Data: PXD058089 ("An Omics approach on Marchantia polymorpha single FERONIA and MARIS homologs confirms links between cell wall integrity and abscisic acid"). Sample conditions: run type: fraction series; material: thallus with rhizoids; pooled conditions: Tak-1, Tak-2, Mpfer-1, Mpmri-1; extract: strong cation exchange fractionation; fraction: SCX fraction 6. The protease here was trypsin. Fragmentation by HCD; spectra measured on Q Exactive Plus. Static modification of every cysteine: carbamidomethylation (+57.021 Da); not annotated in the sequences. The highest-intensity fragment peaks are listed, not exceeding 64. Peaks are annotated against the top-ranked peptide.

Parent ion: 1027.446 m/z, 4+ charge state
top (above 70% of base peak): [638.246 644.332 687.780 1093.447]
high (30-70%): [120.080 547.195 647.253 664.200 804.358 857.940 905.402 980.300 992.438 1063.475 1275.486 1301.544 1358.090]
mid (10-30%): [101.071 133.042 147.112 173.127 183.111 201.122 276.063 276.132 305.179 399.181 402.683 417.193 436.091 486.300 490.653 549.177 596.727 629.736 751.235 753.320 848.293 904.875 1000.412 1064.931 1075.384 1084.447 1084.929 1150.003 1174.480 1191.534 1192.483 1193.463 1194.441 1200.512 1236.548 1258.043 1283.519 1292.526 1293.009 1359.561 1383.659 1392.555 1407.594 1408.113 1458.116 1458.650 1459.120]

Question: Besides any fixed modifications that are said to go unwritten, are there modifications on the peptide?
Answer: Nope.

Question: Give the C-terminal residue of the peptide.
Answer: K = lysine.

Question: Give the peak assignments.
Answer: 147.112: y1 +K | 305.179: y3 +SA | 644.332: y7 | 804.358: y8 +C | 402.683: y8(2+) | 905.402: y9 +T | 992.438: y10 +S | 1063.475: y11 +A | 1191.534: y12 +Q | 1000.412: y18(2+) | 1064.931: y19(2+) +E | 1093.447: y20(2+) +G | 1150.003: y21(2+) +I | 1200.512: y22(2+) +T | 1258.043: y23(2+) +D | 1301.544: y24(2+) +S | 1358.090: y25(2+) +L | 276.063: b2 +CD | 436.091: b3 +C | 549.177: b4 +L | 664.200: b5 +D | 751.235: b6 +S | 980.300: b8 +ND | 1392.555: b12 | 201.122: y2-NH3 | 1084.447: y20-H2O(2+) | 1084.929: y20-NH3(2+) | 1292.526: y24-H2O(2+) | 1075.384: b9-H2O | 1275.486: b11-H2O | 133.042: a1 | 276.132: internal-FQ | 417.193: internal-LSDT | 101.071: Q immonium | 120.080: F immonium

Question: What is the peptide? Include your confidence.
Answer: CDCLDSNDIVTVLSDTIGECEDKEFQASTCPNGASAK
Confidence in the match: 99%

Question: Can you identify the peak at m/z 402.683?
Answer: The m/z 402.683 peak is y8(2+), meaning the last 8 residues (CPNGASAK), charge 2+.